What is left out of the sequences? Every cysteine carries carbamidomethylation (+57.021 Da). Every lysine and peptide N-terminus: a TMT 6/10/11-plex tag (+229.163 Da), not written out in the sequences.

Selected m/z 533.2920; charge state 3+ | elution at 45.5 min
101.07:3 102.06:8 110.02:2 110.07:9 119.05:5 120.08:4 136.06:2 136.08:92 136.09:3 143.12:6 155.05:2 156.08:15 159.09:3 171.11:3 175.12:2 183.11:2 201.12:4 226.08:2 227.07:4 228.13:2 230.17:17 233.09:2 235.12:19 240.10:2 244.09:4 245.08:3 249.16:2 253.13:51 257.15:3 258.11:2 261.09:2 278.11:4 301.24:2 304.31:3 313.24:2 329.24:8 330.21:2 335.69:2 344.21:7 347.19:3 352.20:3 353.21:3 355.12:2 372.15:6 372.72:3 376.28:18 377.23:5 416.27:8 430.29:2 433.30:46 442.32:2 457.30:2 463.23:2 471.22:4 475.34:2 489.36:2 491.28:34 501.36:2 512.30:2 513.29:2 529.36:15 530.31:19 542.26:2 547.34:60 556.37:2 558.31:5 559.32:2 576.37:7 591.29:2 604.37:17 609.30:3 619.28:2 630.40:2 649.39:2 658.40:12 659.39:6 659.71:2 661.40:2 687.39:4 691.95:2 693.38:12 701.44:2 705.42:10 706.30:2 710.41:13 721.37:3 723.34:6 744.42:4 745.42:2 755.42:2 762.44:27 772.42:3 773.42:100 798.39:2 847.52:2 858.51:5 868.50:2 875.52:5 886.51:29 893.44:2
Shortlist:
- FNLTGLNEQVPH	99%
PTMs: only the fixed ones
Matched intensity: 31%
Bonds covered: 10 of 11
Residues whose order the peaks leave open: E8-Q9
Fragment annotation:
101.07,imm Q
102.06,imm E
110.07,imm H
120.08,imm F
156.08,y1+
230.17,intact tag
235.12,y2-H2O+
253.13,y2+
352.20,y3+
372.15,int(NEQ)
377.23,b1+
463.23,y4-NH3+
471.22,int(NEQV)
491.28,b2+
576.37,a3+
591.29,y5-H2O+
604.37,b3+
609.30,y5+
705.42,b4+
723.34,y6+
744.42,b5-H2O+
745.42,b5-NH3+
762.44,b5+
875.52,b6+
893.44,y8+

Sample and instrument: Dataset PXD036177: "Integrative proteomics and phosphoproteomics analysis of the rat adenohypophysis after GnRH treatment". In terms of species, the sample is from Rattus norvegicus. Conditions of this sample: material: adenohypophysis; multiplexed conditions: negative control and GnRH (gonadorelin) treated. Protein cleavage by trypsin. Mass spectrometer: Q Exactive HF. Fragmentation method: HCD.